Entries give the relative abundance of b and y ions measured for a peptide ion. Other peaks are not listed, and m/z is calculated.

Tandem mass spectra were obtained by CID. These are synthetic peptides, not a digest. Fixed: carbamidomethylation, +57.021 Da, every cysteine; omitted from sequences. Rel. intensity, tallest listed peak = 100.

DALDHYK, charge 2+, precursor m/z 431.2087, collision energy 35
147.113 [4%] y1
187.071 [37%] b2
300.155 [9%] b3
310.176 [30%] y2
338.177 [59%] y5^2+
373.695 [100%] y6^2+
415.182 [7%] b4
447.235 [21%] y3
552.241 [20%] b5
562.262 [76%] y4
675.346 [94%] y5
715.305 [11%] b6
746.383 [2%] y6

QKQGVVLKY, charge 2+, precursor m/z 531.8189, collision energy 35
310.176 [40%] y2
423.260 [100%] y3
441.282 [60%] b8^2+
442.241 [20%] b4
678.419 [20%] y6
806.477 [20%] y7

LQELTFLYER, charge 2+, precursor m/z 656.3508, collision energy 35
242.150 [28%] b2
304.162 [9%] y2
371.193 [23%] b3
467.225 [39%] y3
484.277 [16%] b4
580.309 [26%] y4
585.324 [13%] b5
599.809 [9%] y9^2+
727.377 [47%] y5
732.393 [8%] b6
828.425 [65%] y6
845.477 [11%] b7
941.509 [36%] y7
1008.540 [5%] b8
1070.552 [100%] y8
1137.583 [3%] b9

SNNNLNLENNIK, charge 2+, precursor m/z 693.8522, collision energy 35
202.082 [2%] b2
260.197 [4%] y2
316.125 [2%] b3
374.240 [7%] y3
430.168 [8%] b4
488.283 [39%] y4
543.252 [30%] b5
593.315 [21%] y10^2+
617.325 [61%] y5
650.336 [4%] y11^2+
657.295 [8%] b6
730.409 [44%] y6
770.379 [11%] b7
844.452 [100%] y7
899.422 [6%] b8
957.536 [29%] y8
1013.465 [3%] b9
1071.579 [19%] y9
1127.508 [3%] b10
1185.622 [8%] y10
1240.592 [10%] b11

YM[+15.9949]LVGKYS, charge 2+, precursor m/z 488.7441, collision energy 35
269.113 [12%] y2
311.106 [40%] b2
397.208 [3%] y3
407.212 [3%] y7^2+
424.190 [30%] b3
436.223 [20%] b7^2+
454.230 [38%] y4
523.258 [21%] b4
553.298 [34%] y5
580.280 [3%] b5
666.382 [100%] y6
708.375 [13%] b6
813.417 [4%] y7
871.438 [12%] b7